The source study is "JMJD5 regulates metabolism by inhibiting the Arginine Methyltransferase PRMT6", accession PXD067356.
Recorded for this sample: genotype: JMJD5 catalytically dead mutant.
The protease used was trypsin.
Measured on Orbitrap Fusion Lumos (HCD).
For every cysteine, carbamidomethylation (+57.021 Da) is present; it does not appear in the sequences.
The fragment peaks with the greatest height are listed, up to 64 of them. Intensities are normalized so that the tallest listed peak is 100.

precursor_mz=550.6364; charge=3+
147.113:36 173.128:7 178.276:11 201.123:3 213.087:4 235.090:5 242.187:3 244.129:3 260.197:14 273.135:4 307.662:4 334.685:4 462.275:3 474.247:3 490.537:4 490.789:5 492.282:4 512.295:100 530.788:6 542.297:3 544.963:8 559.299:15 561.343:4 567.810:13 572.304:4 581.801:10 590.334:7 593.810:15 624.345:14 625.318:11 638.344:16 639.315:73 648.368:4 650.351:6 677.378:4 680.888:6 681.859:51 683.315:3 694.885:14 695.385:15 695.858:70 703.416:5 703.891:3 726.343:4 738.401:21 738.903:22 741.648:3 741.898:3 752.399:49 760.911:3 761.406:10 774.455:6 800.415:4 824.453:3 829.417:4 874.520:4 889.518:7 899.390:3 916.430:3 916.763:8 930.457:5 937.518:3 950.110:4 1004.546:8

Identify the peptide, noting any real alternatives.
DWRRVYAIGCLLK
Certainty: confident
Alternatives: none

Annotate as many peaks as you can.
{"147.113": "y1", "242.187": "y2-18", "260.197": "y2", "307.662": "b4(2+)", "474.247": "b7(2+)", "512.295": "y12(3+)", "530.788": "b8(2+)", "544.963": "prec-17(3+)", "559.299": "b9(2+)", "590.334": "y5", "639.315": "b10(2+)", "695.858": "b11(2+)", "703.416": "y6", "752.399": "b12(2+)", "774.455": "y7", "930.457": "b7-17", "937.518": "y8"}